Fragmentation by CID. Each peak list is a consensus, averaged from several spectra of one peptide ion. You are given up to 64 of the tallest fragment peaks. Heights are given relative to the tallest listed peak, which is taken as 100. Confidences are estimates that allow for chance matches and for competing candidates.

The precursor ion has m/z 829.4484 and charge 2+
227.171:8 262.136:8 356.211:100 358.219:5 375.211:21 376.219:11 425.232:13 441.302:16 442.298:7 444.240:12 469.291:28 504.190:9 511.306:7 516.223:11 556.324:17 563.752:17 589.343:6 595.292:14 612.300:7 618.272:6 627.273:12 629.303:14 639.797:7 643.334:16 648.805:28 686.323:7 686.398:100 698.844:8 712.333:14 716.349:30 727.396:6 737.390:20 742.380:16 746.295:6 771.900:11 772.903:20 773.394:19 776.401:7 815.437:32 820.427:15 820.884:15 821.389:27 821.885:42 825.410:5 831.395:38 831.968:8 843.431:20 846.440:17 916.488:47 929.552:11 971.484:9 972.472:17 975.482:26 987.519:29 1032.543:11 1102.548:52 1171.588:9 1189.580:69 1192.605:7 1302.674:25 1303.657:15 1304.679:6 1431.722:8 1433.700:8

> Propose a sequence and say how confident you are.
LLELSN(+0.98)ATEPTILDK (secure)

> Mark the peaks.
b3	356.21
y6	686.40
y11	1189.58
y10	1102.55
y8	916.49
y7	815.44
y13 2+	716.35
y9	987.52
b4	469.29
y12	1302.67
y3	375.21
b8	843.43
y14 2+	772.90
y14 2+ 13C	773.39
b5	556.32
b9	972.47
b7	742.38
y12-NH3 2+	643.33
a4	441.30
y12 13C	1303.66
precursor-H2O 2+	820.43
y11 2+	595.29
y3 13C	376.22
y11-H2O	1171.59
y2	262.14
y13	1431.72
b2	227.17
a4 13C	442.30
y5	589.34
y12 13C2	1304.68
b8-H2O	825.41

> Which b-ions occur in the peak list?
b2, b3, b4, b5, b7, b8 and b9.

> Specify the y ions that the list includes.
y2, y3, y5, y6, y7, y8, y9, y10, y11, y12, y13 and y14.

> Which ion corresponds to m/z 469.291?
That peak, m/z 469.291, is b4: the first 4 residues (LLEL), charge 1+.